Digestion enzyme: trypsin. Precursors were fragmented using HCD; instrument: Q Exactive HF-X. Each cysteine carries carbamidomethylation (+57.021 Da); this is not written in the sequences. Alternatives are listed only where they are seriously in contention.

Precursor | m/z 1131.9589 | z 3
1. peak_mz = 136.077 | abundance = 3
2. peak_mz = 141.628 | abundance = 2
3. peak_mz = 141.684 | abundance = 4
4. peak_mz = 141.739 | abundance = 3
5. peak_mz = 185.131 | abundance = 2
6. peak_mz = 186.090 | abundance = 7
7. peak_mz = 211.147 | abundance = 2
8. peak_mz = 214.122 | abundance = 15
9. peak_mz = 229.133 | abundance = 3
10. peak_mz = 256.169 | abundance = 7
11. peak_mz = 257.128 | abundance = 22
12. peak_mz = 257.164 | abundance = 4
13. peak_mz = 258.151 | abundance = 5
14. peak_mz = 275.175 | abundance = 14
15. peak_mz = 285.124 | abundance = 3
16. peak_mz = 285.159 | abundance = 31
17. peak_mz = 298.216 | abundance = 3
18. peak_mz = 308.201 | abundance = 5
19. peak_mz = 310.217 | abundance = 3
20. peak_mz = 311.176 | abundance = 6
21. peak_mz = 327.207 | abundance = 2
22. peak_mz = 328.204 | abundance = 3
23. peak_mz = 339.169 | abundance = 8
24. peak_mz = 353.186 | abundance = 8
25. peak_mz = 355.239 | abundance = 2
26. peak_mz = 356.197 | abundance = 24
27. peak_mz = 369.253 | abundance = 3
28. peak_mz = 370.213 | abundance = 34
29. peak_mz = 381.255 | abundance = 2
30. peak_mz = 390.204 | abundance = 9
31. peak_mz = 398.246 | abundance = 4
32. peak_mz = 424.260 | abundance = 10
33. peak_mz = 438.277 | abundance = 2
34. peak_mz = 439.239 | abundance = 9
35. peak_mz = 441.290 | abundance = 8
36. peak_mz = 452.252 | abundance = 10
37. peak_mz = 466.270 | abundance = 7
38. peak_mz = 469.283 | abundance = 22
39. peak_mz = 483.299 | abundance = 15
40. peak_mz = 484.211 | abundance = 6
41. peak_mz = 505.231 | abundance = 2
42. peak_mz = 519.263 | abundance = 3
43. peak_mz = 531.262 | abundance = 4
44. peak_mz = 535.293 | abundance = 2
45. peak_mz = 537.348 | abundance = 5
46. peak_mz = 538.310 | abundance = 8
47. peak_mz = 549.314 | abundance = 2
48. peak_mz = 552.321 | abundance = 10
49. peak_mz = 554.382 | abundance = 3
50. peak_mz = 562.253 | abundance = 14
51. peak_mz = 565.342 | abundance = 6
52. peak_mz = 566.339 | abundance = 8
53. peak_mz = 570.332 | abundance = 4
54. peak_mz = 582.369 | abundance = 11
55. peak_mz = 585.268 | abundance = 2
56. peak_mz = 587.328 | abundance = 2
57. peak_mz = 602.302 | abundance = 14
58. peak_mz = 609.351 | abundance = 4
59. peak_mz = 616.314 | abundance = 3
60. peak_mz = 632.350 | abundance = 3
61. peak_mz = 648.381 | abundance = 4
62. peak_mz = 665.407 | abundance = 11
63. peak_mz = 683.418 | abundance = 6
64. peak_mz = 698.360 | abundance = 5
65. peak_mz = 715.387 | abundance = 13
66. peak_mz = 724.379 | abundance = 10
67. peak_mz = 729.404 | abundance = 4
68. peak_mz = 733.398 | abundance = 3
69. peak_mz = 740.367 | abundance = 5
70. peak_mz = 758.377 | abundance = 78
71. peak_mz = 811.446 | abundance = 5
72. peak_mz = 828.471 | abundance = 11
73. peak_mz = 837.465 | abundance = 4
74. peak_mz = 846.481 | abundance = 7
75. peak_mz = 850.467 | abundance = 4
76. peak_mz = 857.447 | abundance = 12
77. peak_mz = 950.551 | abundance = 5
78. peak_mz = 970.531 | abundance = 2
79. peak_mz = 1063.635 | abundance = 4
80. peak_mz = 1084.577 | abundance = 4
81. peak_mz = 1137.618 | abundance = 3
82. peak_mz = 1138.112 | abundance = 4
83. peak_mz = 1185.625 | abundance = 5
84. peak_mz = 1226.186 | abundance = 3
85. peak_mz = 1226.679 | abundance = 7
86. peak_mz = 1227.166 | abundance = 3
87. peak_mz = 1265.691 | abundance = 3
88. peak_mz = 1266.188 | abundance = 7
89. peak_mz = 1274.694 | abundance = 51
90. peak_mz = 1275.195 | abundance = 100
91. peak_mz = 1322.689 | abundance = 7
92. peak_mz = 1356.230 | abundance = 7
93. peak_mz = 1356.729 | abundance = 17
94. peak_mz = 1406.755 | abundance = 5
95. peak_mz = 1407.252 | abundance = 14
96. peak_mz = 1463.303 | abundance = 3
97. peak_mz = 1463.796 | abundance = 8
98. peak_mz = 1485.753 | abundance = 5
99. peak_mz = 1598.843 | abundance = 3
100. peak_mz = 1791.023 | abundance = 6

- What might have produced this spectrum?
  VNAALLTYPPLMVADILLYHTNIVPVGDDQK
Posterior probability: 0.99

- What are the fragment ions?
  - y(2), 275.175
- y(3), 390.204
- y(4), 505.231
- y(5), 562.253
- y(7), 758.377
- y(8), 857.447
- y(9), 970.531
- y(10), 1084.577
- y(11), 1185.625
- y(12), 1322.689
- y(13), 1485.753
- y(14), 1598.843
- y(23)(2+), 1274.694
- y(24)(2+), 1356.230
- y(25)(2+), 1406.755
- y(26)(2+), 1463.303
- b(2), 214.122
- b(3), 285.159
- b(4), 356.197
- b(5), 469.283
- b(6), 582.369
- b(7), 683.418
- b(8), 846.481
- y(2)-NH3, 258.151
- y(7)-H2O, 740.367
- y(23)-H2O(2+), 1265.691
- y(23)-NH3(2+), 1266.188
- b(4)-NH3, 339.169
- b(5)-NH3, 452.252
- b(6)-NH3, 565.342
- b(7)-H2O, 665.407
- b(8)-H2O, 828.471
- a(3), 257.164
- a(4), 328.204
- a(5), 441.290
- int AL, 185.131
- int NA, 186.090
- int PL, 211.147
- int AAL, 256.169
- int NAA, 257.128
- int ALL, 298.216
- int PPL, 308.201
- int IVP, 310.217
- int NIV, 327.207
- int AALL, 369.253
- int NAAL, 370.213
- int NIVP, 424.260
- int PVGDD, 484.211
- int PPLMV, 538.310
- int PPLMVA, 609.351
- imm(Y), 136.077
- y(23)(2+)+i, 1275.195
- y(24)(2+)+i, 1356.729
- y(25)(2+)+i, 1407.252
- y(26)(2+)+i, 1463.796

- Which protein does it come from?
  Tryptophan--tRNA ligase (trpS, A0A1D2LWH5, Brochothrix thermosphacta), residues 119 to 149.